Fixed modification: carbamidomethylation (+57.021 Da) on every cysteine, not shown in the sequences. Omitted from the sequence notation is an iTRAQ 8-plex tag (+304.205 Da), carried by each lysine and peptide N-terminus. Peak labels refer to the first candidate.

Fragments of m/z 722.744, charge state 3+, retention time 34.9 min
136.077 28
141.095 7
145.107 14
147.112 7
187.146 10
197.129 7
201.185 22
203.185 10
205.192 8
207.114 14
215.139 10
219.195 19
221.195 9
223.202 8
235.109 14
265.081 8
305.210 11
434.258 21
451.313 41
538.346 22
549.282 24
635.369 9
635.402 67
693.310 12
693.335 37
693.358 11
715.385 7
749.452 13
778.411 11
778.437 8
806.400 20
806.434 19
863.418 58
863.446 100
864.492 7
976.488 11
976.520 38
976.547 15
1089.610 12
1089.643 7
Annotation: [(451.31, "y1"), (538.35, "y2"), (635.40, "y3"), (749.45, "y4"), (434.26, "b1"), (549.28, "b2"), (693.34, "b4"), (806.43, "b5"), (863.45, "b6"), (976.52, "b7"), (1089.61, "b8"), (187.15, "int. LT-CO"), (197.13, "int. LT-H2O"), (215.14, "int. LT")]
Shortlist: {"EDSGIGILTLNNPSK": "firm, 99%"}
Mods: only the fixed ones
Calculated mass: 2165.2153 Da
Matched intensity: 54%
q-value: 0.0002
Protein match: Ethylmalonyl-CoA decarboxylase (ECHDC1, A0ABI7XGP5)
Location: 60-74
Neutral mass: 2165.210 Da
Order not fixed by the main ion series: S3-G4, T9-N11

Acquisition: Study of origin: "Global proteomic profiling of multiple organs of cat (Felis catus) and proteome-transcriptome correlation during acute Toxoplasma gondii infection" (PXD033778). The sample was obtained from Felis catus. The sample: time: 7 days post-infection. Digestion protease: trypsin. Mass spectrometer: TripleTOF 5600.